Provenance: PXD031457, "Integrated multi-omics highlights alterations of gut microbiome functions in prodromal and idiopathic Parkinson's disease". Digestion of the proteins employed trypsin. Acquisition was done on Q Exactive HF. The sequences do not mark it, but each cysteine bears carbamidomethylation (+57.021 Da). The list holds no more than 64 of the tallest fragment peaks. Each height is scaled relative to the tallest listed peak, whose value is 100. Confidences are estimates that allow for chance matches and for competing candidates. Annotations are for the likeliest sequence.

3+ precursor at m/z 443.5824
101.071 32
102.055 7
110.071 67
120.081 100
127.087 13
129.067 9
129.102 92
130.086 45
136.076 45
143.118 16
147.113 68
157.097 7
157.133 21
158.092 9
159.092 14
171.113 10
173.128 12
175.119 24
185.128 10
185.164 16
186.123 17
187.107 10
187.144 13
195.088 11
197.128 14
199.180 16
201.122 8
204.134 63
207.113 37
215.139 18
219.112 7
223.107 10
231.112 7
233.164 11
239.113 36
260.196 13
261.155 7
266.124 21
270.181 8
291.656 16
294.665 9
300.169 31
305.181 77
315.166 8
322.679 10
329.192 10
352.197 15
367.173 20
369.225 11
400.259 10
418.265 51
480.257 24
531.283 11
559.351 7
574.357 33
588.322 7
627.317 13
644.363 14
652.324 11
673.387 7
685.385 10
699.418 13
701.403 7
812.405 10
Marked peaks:
y1 +K 147.113
y2 +G 204.134
y3 +T 305.181
y4 +L 418.265
y6 +GV 574.357
b2 +LT 215.139
b3 +H 352.197
b4 +Q 480.257
b7 +FQG 812.405
y1-H2O 129.102
y1-NH3 130.086
y2-H2O 186.123
y2-NH3 187.107
y4-H2O 400.259
y4-NH3^2+ 201.122
y7-NH3 685.385
b2-H2O 197.128
a2 187.144
int GV 157.097
int TH 239.113
int HQ 266.124
int GVL 270.181
int THQ 367.173
imm(Q) 101.071
imm(H) 110.071
imm(F) 120.081
ID: LTHQFQGVLTGK [0.99]
PTMs: none; Theoretical neutral mass: 1327.7248 Da; Precursor error: +0.4 ppm; Matched intensity: 63%; Backbone bonds with an ion: 9 of 11; Order not shown by the fragments: L1-T2, F5-Q6